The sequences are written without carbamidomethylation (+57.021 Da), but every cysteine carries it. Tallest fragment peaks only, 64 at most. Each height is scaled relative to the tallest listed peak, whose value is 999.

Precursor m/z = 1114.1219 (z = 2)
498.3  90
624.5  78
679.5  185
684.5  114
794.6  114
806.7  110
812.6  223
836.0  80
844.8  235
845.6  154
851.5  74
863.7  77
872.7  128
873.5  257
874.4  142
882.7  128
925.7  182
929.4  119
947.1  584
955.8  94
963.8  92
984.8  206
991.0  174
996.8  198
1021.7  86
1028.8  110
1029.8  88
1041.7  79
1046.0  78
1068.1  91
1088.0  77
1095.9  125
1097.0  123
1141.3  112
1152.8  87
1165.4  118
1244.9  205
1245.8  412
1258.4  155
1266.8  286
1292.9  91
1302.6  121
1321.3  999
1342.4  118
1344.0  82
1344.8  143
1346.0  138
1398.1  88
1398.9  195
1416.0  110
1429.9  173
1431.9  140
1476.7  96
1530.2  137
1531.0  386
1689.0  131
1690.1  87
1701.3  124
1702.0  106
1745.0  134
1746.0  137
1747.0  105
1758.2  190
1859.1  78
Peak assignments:
498.3 y4
684.5 y6
812.6 y7
925.7 y8
1152.8 y10
1266.8 y11
1429.9 y12
1531.0 y13
851.5 y15^2+
1758.2 y16
929.4 y17^2+
1416.0 b14
1859.1 b18
794.6 y7-H2O
1021.7 y9-NH3
679.5 b8-H2O
1398.9 b14-NH3
1702.0 a17
Candidates:
  GTVIVGGITYNNLIQSVELAR[+10.0083], 99%
Mods: a heavy SILAC label on R21; Molecular formula: C92[13C]6H165N23[15N]4O31; Theoretical neutral mass: 2226.2248 Da; Precursor error: +2.0 ppm; Bonds covered: 12 of 20; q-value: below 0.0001; Neutral mass: 2226.229 Da; Stretches of unproven order: G1-I4, G7-I8, N12-L13, S16-V17, L19-R21

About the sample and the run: Origin (species): Staphylococcus aureus subsp. aureus str. Newman. enzyme=trypsin. Fragmentation was done with CID. Expect fragment mass errors of up to 0.5 m/z.